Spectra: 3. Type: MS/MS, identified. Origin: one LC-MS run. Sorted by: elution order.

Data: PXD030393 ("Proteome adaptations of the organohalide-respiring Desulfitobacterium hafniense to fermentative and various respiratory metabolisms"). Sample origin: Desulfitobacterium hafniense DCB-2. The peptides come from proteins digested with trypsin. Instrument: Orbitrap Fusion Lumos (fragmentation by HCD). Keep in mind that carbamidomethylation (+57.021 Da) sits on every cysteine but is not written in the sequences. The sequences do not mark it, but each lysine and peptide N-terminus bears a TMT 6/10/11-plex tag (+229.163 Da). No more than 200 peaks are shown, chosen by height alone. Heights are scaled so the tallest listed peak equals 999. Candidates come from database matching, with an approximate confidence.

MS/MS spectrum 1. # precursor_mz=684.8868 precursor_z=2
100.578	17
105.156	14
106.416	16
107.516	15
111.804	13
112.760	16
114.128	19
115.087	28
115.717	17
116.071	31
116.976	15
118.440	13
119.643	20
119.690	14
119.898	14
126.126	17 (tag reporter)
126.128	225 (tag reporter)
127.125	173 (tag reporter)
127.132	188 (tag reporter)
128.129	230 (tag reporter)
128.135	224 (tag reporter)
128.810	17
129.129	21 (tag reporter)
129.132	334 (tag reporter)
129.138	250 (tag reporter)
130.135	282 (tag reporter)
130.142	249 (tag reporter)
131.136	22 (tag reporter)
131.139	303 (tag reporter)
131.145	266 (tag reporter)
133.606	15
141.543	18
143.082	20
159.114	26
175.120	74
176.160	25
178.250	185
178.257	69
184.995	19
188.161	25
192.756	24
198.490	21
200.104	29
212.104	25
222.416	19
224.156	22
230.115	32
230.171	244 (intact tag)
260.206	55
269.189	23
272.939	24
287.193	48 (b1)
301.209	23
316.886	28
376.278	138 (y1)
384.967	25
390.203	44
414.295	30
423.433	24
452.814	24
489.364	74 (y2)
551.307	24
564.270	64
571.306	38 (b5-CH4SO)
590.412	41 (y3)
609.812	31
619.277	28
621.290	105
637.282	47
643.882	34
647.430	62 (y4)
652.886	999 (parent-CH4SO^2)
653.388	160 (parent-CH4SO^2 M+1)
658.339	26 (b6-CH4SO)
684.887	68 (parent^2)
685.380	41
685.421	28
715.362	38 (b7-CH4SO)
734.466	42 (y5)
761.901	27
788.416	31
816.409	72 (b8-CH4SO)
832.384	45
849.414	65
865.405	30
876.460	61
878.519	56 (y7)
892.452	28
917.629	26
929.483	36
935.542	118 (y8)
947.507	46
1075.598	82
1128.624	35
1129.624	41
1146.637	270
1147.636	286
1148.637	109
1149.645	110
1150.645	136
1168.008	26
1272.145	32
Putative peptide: GM[Oxidation]GGSSGTLK
How sure: 90%
Could also be: none
Theoretical neutral mass: 1367.7484 Da
Source protein: Cell wall/surface repeat protein (Dhaf_0489, B8FU07)
Position in protein: 420-429
Taxon: Desulfitobacterium hafniense
Measured neutral mass: 1367.759 Da

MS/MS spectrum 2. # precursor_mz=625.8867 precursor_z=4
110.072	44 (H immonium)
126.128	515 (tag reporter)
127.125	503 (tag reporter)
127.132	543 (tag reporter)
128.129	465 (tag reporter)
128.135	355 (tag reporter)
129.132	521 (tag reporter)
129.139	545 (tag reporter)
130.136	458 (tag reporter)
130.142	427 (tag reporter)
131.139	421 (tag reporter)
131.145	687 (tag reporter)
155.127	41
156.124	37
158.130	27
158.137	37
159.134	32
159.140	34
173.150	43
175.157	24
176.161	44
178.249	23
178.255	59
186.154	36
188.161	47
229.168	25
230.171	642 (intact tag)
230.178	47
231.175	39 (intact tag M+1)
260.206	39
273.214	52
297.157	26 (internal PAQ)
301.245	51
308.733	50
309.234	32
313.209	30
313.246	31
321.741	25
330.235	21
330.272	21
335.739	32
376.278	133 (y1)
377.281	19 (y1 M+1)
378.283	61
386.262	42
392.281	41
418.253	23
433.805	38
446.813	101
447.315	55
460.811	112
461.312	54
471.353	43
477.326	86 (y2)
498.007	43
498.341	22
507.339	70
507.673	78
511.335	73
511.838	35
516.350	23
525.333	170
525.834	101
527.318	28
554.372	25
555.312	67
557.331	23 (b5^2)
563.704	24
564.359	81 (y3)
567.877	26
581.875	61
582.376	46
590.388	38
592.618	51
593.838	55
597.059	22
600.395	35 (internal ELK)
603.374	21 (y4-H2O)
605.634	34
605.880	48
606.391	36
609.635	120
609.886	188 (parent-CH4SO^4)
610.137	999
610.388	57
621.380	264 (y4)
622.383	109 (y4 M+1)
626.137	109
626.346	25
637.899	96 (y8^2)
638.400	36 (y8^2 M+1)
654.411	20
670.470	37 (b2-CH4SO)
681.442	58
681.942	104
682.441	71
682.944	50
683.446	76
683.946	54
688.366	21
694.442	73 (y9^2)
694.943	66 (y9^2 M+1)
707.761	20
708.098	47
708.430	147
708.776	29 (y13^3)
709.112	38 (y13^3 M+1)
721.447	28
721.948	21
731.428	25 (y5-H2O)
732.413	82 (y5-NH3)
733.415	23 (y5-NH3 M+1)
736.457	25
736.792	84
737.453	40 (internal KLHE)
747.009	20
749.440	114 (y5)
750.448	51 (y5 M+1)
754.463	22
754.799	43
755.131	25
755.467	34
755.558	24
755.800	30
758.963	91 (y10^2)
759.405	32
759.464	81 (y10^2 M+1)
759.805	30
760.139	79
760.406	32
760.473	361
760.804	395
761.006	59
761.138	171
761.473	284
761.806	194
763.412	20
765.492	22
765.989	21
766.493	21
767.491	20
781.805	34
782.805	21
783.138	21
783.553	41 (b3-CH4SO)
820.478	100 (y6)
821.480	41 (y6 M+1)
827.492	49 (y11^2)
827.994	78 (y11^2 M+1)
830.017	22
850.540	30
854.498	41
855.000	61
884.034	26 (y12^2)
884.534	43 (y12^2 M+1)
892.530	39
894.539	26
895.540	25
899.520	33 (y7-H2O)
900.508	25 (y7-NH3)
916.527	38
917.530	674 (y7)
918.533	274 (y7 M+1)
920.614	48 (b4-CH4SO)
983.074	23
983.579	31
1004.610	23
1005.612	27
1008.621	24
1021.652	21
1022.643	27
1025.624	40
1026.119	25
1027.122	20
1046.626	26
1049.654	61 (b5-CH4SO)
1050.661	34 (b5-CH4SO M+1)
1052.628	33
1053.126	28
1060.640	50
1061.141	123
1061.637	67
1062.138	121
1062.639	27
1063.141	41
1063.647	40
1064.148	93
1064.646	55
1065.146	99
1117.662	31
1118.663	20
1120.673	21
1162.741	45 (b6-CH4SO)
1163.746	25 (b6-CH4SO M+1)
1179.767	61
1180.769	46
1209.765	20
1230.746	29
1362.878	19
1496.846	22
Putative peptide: M[Oxidation]KLHELKPAQGSTK
How sure: 99%
Could also be: none
Theoretical neutral mass: 2499.5018 Da
Source protein: Large ribosomal subunit protein uL15 (rplO, B8G1Y5)
Position in protein: 1-14
Taxon: Desulfitobacterium hafniense
Measured neutral mass: 2499.518 Da

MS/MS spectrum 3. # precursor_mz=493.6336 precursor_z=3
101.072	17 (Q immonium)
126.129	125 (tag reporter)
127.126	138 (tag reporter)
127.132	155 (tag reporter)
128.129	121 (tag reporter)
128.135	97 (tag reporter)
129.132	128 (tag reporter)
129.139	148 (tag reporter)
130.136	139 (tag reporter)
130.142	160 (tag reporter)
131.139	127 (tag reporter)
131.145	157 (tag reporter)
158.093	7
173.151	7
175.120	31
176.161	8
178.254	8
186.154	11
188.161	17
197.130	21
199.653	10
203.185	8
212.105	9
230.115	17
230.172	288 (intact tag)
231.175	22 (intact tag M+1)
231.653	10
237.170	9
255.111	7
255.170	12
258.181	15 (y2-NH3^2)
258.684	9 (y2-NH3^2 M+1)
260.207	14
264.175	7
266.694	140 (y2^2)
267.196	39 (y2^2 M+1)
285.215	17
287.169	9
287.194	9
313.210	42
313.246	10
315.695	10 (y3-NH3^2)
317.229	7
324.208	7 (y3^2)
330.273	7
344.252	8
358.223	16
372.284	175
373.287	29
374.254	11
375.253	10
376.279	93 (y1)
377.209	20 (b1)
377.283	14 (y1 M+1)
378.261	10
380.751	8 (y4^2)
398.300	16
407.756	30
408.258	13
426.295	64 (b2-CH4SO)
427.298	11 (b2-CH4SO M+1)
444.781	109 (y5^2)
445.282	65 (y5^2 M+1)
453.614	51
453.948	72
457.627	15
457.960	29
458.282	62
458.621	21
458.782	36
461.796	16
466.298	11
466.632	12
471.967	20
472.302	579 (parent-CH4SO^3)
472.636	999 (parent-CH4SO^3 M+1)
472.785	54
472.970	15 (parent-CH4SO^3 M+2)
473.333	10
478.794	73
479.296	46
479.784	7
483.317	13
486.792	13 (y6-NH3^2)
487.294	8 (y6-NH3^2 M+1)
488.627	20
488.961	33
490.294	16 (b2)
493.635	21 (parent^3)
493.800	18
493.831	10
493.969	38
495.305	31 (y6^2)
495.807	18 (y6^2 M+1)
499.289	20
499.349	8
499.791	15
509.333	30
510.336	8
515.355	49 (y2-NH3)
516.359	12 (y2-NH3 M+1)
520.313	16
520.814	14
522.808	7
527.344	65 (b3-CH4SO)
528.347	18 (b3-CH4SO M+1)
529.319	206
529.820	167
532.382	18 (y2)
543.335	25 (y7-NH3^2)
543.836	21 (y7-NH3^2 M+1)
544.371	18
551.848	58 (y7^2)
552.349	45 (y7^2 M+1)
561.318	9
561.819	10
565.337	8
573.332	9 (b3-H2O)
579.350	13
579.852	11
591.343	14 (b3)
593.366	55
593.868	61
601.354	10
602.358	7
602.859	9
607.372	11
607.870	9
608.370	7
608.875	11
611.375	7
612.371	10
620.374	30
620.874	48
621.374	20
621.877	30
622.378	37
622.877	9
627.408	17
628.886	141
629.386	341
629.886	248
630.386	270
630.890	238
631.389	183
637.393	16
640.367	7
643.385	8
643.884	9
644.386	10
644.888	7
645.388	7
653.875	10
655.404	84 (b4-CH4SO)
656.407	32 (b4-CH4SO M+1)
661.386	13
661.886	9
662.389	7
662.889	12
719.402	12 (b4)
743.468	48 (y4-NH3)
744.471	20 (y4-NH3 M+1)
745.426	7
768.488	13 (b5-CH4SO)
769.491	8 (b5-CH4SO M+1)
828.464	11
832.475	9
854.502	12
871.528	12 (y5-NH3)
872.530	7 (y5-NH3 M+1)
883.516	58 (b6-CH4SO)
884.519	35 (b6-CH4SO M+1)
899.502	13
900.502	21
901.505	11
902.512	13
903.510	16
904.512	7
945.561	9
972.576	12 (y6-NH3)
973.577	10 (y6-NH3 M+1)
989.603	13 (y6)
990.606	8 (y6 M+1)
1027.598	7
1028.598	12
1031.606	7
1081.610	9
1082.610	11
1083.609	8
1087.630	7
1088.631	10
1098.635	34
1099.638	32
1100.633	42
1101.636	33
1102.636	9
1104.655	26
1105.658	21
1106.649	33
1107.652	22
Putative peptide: M[Oxidation]ITQIDRK
How sure: 99%
Could also be: none
Theoretical neutral mass: 1477.8692 Da
Source protein: Large ribosomal subunit protein uL18 (rplR, B8G1Y2)
Position in protein: 1-8
Taxon: Desulfitobacterium hafniense
Measured neutral mass: 1477.879 Da